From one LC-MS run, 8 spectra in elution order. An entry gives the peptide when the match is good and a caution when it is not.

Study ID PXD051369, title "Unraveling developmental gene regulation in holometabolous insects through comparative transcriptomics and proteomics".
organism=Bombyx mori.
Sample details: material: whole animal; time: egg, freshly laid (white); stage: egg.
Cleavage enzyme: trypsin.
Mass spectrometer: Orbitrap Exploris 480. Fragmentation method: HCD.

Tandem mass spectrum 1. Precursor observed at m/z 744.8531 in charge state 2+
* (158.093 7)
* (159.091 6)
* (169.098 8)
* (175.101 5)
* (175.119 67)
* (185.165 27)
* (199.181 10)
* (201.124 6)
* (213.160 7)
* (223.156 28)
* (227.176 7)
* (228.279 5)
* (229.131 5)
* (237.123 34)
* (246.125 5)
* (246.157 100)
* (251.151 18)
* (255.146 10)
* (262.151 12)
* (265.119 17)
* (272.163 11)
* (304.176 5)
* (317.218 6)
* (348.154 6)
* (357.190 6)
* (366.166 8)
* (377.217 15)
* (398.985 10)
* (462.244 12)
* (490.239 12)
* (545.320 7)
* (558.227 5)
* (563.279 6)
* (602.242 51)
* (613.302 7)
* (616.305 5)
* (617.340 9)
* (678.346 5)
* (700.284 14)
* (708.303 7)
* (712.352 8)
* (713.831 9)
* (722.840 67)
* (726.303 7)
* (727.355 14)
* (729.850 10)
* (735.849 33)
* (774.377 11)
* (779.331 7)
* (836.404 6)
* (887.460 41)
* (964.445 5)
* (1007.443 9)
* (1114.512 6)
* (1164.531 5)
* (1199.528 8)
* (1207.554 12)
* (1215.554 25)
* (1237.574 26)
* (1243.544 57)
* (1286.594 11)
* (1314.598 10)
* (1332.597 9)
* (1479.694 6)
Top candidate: TYTVDIASPSGEAR plus a sodium ion in place of a proton (+21.982 Da), site not determined
Conf.: 0.90
Explained peaks: 158.093 is y1-NH3, 175.119 is y1, 201.124 is int(TV), 229.131 is y2-NH3, 237.123 is a2, 246.157 is y2, 265.119 is b2, 272.163 is int(IAS), 348.154 is b3-H2O, 357.190 is y3-H2O, 366.166 is b3, 602.242 is b5, 616.305 is y6, 735.849 is p-H2O++, 774.377 is y8, 887.460 is y9, 1007.443 is y10-NH3, 1114.512 is b11, 1207.554 is y12-NH3, 1215.554 is a12, 1243.544 is b12, 1286.594 is a13, 1314.598 is b13

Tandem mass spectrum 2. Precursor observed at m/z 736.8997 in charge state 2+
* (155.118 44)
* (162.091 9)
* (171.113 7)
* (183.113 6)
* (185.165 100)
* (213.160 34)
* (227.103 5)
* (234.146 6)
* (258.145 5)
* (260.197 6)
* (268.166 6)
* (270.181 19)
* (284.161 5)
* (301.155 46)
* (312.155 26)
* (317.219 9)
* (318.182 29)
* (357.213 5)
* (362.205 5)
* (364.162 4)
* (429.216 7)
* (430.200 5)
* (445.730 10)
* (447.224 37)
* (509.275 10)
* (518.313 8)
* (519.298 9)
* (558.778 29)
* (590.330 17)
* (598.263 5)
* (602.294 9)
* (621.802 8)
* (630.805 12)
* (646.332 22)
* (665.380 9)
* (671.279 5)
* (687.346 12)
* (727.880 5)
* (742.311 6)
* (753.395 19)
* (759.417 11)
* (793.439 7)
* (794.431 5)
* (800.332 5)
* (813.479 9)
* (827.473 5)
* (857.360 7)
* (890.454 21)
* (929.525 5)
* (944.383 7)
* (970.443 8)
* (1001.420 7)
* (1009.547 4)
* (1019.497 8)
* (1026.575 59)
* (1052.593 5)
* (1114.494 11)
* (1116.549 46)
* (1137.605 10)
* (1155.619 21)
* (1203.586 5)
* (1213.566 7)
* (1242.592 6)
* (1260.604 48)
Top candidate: [+26.0157]-YKEPAVIHFQSK
Conf.: 0.80
Explained peaks: 162.091 is a1, 234.146 is y2, 268.166 is int(PAV), 301.155 is b2-NH3, 318.182 is b2, 362.205 is y3, 429.216 is b3-H2O, 430.200 is b3-NH3, 447.224 is b3, 509.275 is y4, 518.313 is int(PAVIH), 646.332 is y5, 665.380 is int(PAVIHF), 759.417 is y6, 827.473 is b7, 929.525 is y8, 1009.547 is y9-NH3, 1026.575 is y9, 1137.605 is y10-H2O, 1155.619 is y10

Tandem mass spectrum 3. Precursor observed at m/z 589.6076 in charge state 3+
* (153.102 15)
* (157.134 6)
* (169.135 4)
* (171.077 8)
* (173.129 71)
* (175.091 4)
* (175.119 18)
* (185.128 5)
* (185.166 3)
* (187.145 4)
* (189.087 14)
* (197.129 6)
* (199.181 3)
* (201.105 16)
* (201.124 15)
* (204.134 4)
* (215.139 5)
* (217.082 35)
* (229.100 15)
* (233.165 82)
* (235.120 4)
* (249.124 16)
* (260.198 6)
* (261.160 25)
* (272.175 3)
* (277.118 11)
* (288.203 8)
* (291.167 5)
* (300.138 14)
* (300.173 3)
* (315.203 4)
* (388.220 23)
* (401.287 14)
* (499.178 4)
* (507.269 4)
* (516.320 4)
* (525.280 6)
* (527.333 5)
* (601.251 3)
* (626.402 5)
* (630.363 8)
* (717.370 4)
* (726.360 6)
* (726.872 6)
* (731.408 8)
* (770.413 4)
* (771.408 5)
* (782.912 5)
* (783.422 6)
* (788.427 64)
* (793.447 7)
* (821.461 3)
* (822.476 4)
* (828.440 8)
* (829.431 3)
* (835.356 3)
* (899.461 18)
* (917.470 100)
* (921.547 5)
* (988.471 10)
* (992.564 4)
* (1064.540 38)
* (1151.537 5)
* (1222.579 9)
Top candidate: TDVPMAYC[+57.0215]GFVHPSGK isolated at M+1
Conf.: 0.99
Modified residues: carbamidomethylation on C8
Explained peaks: 189.087 is a2, 204.134 is y2, 217.082 is b2, 291.167 is y3, 388.220 is y4, 507.269 is y5-H2O, 525.280 is y5, 771.408 is y7, 828.440 is y8, 988.471 is y9, 1151.537 is y10, 1222.579 is y11

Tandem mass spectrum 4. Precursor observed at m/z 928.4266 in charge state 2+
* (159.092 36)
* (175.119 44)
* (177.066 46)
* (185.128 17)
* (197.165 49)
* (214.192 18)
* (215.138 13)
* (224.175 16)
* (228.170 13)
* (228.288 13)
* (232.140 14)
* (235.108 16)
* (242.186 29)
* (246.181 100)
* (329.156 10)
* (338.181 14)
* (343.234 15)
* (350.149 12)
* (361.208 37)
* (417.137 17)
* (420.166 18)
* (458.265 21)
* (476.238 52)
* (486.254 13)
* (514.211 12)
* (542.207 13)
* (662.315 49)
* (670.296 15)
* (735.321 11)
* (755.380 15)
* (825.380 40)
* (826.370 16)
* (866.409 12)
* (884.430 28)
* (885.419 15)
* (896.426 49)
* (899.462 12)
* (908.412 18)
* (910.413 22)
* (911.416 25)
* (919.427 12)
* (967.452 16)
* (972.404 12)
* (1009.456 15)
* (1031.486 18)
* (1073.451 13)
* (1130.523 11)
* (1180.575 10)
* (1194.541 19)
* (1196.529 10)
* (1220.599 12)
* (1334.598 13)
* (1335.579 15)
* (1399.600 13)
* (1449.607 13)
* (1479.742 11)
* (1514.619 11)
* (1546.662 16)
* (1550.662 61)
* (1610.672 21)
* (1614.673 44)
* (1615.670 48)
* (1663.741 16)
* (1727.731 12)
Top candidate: KITDD[-18.0106]DLTM[+15.9949]YWDDVK
Conf.: 0.40
Other possibilities: KITDDD[-18.0106]LTM[+15.9949]YWDDVK (0.40); KITD[-18.0106]DDLTM[+15.9949]YWDDVK (0.05)
Positional isomers that this scan does not fully resolve.
Explained peaks (first sequence): 159.092 is immonium W, 214.192 is a2, 215.138 is int(IT), 224.175 is b2-H2O, 228.170 is y2-H2O, 242.186 is b2, 246.181 is y2, 343.234 is b3, 350.149 is int(YW), 361.208 is y3, 417.137 is int(WDD), 458.265 is b4, 476.238 is y4, 662.315 is y5, 670.296 is b6, 825.380 is y6, 866.409 is b8-H2O, 884.430 is b8, 896.426 is p-CH4SO++, 908.412 is y7-CH4SO, 919.427 is p-H2O++, 972.404 is y7, 1009.456 is y8-CH4SO, 1031.486 is b9, 1073.451 is y8, 1194.541 is b10, 1334.598 is y11-CH4SO, 1546.662 is b13-CH4SO, 1550.662 is y13-CH4SO, 1610.672 is b13, 1614.673 is y13, 1615.670 is y13 isotope, 1663.741 is y14-CH4SO, 1727.731 is y14

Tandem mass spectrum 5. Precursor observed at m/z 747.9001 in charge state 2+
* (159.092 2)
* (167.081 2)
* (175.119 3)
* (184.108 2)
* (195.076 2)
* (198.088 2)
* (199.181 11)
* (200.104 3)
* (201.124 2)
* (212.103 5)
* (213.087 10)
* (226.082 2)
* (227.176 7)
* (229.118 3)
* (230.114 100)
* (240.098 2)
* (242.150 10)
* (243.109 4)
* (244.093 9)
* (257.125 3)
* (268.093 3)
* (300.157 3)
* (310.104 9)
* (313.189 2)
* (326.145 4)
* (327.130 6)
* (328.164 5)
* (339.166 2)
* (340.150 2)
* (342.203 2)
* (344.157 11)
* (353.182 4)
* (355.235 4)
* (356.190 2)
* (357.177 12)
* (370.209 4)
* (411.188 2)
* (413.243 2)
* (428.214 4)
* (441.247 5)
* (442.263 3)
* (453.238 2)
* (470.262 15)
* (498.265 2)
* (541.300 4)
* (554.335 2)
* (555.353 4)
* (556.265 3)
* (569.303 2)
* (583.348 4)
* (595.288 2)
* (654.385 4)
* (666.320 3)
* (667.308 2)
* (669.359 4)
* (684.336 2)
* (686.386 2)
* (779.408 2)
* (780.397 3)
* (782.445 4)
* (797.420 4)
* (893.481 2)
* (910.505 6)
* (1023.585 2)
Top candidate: ILQDIAQQLQNPN
Conf.: 0.99
Modified residues: none; Peptide ends: one end was not made by the enzyme
Explained peaks: 199.181 is a2, 200.104 is int(AQ), 201.124 is int(DI-CO), 212.103 is y2-H2O, 213.087 is y2-NH3, 227.176 is b2, 229.118 is int(DI), 230.114 is y2, 242.150 is int(LQ), 243.109 is int(QN), 244.093 is int(QD), 257.125 is int(QQ), 300.157 is int(DIA), 313.189 is int(IAQ), 326.145 is y3-H2O, 327.130 is y3-NH3, 328.164 is int(AQQ), 344.157 is y3, 355.235 is b3, 357.177 is int(LQD), 370.209 is int(QQL), 428.214 is int(QDIA), 441.247 is int(IAQQ), 453.238 is b4-NH3, 470.262 is b4, 498.265 is int(QQLQ), 555.353 is a5, 583.348 is b5, 654.385 is b6, 782.445 is b7, 893.481 is b8-NH3, 910.505 is b8, 1023.585 is b9

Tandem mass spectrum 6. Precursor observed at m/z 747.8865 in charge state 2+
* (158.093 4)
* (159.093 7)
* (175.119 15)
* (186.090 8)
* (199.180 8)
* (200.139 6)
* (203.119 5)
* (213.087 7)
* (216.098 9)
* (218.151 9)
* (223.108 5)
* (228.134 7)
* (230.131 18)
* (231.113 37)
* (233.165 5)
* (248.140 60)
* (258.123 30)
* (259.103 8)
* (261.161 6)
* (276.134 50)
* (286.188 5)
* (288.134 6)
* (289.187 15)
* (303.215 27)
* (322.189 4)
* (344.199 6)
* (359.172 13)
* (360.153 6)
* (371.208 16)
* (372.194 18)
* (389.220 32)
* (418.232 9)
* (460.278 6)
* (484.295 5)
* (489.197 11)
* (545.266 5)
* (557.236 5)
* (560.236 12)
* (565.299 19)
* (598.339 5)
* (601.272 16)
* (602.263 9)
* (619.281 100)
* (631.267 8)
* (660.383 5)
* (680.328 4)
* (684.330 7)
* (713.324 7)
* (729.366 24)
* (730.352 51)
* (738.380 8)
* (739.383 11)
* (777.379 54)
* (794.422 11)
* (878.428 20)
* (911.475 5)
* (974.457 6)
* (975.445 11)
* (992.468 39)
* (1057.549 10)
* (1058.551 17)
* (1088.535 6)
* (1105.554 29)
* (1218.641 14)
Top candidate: QFIINTPDFEAAK isolated at M+1
Conf.: 0.99
Modified residues: none
Explained peaks: 200.139 is y2-H2O, 213.087 is int(PD), 216.098 is int(NT), 218.151 is y2, 228.134 is int(IN), 233.165 is int(FI-CO), 248.140 is a2, 258.123 is b2-H2O, 261.161 is int(FI), 276.134 is b2, 289.187 is y3, 360.153 is int(PDF), 371.208 is b3-H2O, 372.194 is b3-NH3, 389.220 is b3, 418.232 is y4, 484.295 is b4-H2O, 489.197 is int(PDFE), 560.236 is int(PDFEA), 565.299 is y5, 598.339 is b5-H2O, 680.328 is y6, 738.380 is p-H2O++, 777.379 is y7, 878.428 is y8, 974.457 is y9-H2O, 975.445 is y9-NH3, 992.468 is y9, 1088.535 is y10-NH3, 1105.554 is y10, 1218.641 is y11

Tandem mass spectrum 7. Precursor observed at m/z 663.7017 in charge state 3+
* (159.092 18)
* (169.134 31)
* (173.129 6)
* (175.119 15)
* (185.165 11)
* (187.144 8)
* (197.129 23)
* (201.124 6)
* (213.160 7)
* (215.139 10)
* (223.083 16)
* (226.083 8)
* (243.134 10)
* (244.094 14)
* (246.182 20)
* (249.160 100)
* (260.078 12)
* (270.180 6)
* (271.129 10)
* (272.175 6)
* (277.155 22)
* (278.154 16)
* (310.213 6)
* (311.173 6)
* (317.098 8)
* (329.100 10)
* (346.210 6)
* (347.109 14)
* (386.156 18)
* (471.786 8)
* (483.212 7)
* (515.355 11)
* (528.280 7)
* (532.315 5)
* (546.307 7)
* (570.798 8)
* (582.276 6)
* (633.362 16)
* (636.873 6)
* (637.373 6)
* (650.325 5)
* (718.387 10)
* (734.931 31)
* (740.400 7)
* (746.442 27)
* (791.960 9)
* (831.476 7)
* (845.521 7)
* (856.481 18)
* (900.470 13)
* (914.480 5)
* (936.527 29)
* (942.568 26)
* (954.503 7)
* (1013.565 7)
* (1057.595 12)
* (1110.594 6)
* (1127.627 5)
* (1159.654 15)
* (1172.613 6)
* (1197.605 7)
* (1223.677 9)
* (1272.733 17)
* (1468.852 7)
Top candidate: YIENPVLFERPDVGLVK isolated at M+1
Conf.: 0.90
Modified residues: none
Explained peaks: 246.182 is y2, 249.160 is a2, 270.180 is int(VGL), 277.155 is b2, 310.213 is int(PVL), 311.173 is int(NPV), 515.355 is y5, 546.307 is int(LFER), 636.873 is y11++, 637.373 is y11++ isotope, 734.931 is y13++, 791.960 is y14++, 856.481 is y15++, 1159.654 is y10, 1272.733 is y11, 1468.852 is y13

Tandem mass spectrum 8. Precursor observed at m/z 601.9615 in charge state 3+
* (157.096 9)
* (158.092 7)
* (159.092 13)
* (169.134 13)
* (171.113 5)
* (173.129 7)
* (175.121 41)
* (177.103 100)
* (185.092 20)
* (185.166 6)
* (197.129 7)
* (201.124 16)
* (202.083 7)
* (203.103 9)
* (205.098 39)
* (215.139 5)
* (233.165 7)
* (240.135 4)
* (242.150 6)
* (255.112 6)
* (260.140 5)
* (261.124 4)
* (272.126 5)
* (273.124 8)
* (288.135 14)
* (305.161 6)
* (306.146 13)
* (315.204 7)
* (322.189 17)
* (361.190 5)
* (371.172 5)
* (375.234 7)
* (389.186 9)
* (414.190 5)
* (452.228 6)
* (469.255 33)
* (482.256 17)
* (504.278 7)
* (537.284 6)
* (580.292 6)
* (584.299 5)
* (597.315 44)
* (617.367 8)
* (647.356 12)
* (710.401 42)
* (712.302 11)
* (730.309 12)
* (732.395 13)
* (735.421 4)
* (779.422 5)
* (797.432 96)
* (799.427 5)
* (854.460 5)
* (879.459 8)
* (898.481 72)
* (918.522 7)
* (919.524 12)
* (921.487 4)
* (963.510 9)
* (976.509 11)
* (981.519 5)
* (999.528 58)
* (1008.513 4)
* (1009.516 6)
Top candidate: SVDHGFSPPFDLESLR isolated at M+1
Conf.: 0.90
Modified residues: none
Explained peaks: 158.092 is y1-NH3, 175.121 is y1, 375.234 is y3, 414.190 is b8++, 504.278 is y4, 537.284 is y9++, 617.367 is y5, 712.302 is b7-H2O, 730.309 is b7, 732.395 is y6, 879.459 is y7, 976.509 is y8